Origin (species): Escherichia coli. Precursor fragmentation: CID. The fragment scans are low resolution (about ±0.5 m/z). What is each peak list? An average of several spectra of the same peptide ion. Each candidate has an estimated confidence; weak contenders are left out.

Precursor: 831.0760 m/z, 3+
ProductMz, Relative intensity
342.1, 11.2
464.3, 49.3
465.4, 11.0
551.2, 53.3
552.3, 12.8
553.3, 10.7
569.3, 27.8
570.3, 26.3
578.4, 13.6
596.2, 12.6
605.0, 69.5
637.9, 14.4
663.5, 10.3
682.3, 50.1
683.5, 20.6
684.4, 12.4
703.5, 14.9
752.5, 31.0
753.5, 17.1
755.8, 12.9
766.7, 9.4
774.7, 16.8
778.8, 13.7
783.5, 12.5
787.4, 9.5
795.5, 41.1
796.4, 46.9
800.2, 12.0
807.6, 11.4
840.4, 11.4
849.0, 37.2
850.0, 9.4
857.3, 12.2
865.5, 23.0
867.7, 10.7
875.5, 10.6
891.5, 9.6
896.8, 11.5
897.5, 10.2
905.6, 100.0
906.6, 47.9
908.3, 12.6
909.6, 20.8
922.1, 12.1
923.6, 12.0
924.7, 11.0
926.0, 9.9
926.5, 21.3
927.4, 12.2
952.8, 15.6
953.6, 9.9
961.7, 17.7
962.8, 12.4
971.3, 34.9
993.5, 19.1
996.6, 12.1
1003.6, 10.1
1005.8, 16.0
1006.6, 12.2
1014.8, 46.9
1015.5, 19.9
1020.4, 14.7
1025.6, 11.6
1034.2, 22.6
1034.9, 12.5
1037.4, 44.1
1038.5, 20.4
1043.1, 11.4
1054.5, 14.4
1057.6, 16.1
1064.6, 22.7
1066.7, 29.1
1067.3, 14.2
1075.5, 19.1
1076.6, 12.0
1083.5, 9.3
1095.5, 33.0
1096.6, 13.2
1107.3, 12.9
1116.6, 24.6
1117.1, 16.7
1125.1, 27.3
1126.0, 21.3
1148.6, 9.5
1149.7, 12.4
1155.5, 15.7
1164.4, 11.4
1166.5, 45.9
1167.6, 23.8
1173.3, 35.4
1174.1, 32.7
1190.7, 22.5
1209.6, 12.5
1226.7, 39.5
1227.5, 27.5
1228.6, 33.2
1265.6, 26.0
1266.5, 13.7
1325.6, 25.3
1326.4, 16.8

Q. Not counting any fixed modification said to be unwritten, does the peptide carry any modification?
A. Negative.

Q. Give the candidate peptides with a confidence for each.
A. NQVDINEIQTAVENQLMSGPYK (99%)

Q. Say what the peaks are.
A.
342.1	b3
464.3	y4
465.4	y4 13C
551.2	y5
605.0	b11-H2O^2
663.5	b12^2
682.3	y6
783.5	y14^2
795.5	y7
849.0	b15^2
905.6	b16^2
923.6	y8
926.5	b8
927.4	b8 13C
961.7	y17^2
971.3	b17^2
1014.8	b18^2
1037.4	y9
1038.5	y9 13C
1043.1	b19^2
1054.5	b9
1075.5	y19^2
1125.1	y20^2
1155.5	b10
1166.5	y10
1167.6	y10 13C
1173.3	b21^2
1226.7	b11
1227.5	b11 13C
1265.6	y11
1266.5	y11 13C
1325.6	b12
1326.4	b12 13C

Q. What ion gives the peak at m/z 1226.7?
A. m/z 1226.7 is labelled b11, which refers to the first 11 residues (NQVDINEIQTA), charge 1+.